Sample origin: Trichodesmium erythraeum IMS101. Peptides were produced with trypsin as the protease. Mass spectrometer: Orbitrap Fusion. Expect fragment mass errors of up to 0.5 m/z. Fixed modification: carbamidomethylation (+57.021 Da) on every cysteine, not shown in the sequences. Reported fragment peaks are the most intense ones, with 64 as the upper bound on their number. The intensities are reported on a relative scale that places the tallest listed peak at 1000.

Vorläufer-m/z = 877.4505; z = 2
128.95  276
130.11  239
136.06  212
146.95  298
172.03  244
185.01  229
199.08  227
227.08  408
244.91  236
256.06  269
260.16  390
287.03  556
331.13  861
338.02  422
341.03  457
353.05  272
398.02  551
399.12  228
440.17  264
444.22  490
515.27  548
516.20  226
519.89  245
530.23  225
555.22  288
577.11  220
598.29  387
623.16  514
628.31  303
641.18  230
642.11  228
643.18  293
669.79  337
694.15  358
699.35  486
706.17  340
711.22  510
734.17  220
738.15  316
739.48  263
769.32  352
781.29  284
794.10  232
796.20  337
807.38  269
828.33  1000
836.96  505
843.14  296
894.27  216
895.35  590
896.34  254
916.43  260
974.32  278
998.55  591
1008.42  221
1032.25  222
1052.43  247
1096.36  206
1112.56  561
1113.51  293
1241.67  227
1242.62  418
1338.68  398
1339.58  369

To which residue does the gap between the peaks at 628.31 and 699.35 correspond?
Between the peaks lies a gap of 71.04, matching alanine (A), for which the residue mass is 71.04.

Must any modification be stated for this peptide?
No modification to report.

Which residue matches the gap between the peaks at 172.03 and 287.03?
The spacing comes out at 115.00. That corresponds to aspartate (D), residue mass 115.03.

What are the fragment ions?
146.95	y1
260.16	y2
331.13	y3
444.22	y4
515.27	y5
628.31	y6
699.35	y7
828.33	y8
998.55	y10
1112.56	y11
1241.67	y12
1338.68	y13
669.79	y13^2
172.03	b3
287.03	b4
642.11	b7
128.95	y1-H2O
398.02	b5-H2O
738.15	b8-H2O
796.20	b9-NH3
516.20	y5+i
1113.51	y11+i
1339.58	y13+i

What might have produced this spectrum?
GGGDEPENGLEALAIALK - firm, 99%